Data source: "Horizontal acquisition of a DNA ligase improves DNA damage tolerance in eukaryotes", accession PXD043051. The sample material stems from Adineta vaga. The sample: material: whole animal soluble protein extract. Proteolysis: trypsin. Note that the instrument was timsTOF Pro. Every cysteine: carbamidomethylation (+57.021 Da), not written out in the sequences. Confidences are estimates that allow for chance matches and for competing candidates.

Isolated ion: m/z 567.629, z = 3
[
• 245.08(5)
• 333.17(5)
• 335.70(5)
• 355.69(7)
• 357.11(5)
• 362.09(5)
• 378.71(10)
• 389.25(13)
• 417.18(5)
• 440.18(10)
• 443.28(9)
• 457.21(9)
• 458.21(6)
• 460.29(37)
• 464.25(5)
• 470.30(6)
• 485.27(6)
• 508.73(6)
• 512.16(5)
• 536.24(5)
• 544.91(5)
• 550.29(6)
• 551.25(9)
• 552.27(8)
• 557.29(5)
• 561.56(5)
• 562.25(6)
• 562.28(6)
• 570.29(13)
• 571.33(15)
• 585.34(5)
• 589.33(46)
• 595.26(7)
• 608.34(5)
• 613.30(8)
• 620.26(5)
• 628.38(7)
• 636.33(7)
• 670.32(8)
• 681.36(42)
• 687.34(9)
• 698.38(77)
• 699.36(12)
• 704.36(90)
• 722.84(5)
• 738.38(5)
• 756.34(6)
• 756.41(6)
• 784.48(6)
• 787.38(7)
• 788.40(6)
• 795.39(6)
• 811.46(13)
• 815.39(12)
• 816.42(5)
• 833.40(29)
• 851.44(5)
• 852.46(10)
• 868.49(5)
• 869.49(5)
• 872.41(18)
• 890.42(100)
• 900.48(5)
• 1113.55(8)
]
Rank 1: IKLS(+27.99)NNLGEDEATLR (confidence 55%) or (+27.99)-IKLSNNLGEDEATLR (confidence 25%) or IK(+27.99)LSNNLGEDEATLR (confidence 10%)
Observed mass: 1699.865 Da
Peak assignments for the leading candidate: 389.25: y3 +TLR | 460.29: y4 +A | 589.33: y5 +E | 704.36: y6 +D | 833.40: y7 +E | 890.42: y8 +G | 470.30: b4 | 698.38: b6 +NN | 811.46: b7 +L | 868.49: b8 +G | 571.33: y5-H2O | 815.39: y7-H2O | 872.41: y8-H2O | 681.36: b6-NH3 | 245.08: ED internal | 457.21: LS(+27.99)NN internal | 869.49: b8 isotope